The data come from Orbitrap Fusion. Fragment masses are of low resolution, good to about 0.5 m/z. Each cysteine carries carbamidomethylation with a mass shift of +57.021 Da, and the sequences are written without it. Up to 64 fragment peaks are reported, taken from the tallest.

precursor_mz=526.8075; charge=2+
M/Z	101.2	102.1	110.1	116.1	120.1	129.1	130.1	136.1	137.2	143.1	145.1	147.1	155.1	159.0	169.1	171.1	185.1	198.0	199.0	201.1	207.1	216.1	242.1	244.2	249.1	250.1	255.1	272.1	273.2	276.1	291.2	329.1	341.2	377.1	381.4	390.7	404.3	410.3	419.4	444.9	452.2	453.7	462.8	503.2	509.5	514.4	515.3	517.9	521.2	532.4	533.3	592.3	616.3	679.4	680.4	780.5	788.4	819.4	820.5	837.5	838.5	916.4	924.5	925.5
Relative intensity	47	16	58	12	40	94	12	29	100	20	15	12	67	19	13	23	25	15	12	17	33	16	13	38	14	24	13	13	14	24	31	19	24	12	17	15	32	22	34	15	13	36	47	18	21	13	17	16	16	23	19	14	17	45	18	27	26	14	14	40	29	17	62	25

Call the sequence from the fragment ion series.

The neutral mass is 1051.600 Da for the 2+ precursor at m/z 526.8075.

y-ion ladder, read starting at the C-terminus, from H2O plus a proton (19.018):
y? 155.1: +136.1 = a stretch that the mass alone does not identify
y? 291.2: +136.1 = a stretch that the mass alone does not identify
y? 404.3: +113.1 = L/I
y? 532.4: +128.1 = K/Q
y? 679.4: +147.0 = F
y? 780.5: +101.1 = T
y? 837.5: +57.0 = G
y? 924.5: +87.0 = S
From: last y ion; to: whole peptide (MH+); difference: 128.1 = tentatively K/Q, or A + G, order unknown

Series: b; read from: N-terminus; start: a proton (1.007):
b? 129.1: +128.1 = tentatively K/Q, or A + G, order unknown
b? 216.1: +87.0 = S
b? 273.2: +57.1 = G
b? 521.2: +248.0 = tentatively F + T, or M(+15.99) + T, order unknown

Combined: [gap 128.1]SGTF(K/Q)L[gap 136.1][gap 136.1]. These steps give only the mass of each gap. Leu and Ile weigh the same, so both are written L.

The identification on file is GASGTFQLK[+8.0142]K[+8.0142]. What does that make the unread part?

128.1: GA, 128.059 by calculation
136.1: K[+8.0142], 136.109 by calculation
136.1: K[+8.0142], 136.109 by calculation
Its calculated mass is 1051.600 Da, and the precursor gives 1051.600.

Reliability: 99%
What each peak is: 137.2 is y1-H2O, 129.1 is b2, 155.1 is y1, 924.5 is y8, 462.8 is y8++, 679.4 is y5, 837.5 is y7, 120.1 is imm. F, 419.4 is y7++, 404.3 is y3, 291.2 is y2, 780.5 is y6, 925.5 is y8 13C, 532.4 is y4, 503.2 is b6-H2O, 680.4 is y5 13C, 515.3 is y4-NH3, 216.1 is b3, 517.9 is parent-H2O++, 521.2 is b6, 198.0 is b3-H2O, 273.2 is b4, 514.4 is y4-H2O, 255.1 is b4-H2O